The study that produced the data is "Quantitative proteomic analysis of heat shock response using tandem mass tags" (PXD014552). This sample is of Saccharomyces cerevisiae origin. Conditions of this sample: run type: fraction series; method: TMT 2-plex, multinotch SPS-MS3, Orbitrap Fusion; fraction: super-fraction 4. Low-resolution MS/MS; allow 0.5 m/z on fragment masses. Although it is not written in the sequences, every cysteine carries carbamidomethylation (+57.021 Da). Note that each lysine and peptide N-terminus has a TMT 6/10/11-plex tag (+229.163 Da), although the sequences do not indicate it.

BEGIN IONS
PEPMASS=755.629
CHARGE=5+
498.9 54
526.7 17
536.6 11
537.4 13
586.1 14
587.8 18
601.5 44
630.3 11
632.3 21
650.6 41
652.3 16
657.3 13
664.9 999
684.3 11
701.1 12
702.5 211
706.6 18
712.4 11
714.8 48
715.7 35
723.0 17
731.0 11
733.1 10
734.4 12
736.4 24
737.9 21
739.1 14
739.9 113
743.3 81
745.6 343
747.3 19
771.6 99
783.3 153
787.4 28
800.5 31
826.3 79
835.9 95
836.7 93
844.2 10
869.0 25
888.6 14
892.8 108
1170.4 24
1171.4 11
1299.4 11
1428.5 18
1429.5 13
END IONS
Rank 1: no confident match
Observed mass: 3773.109 Da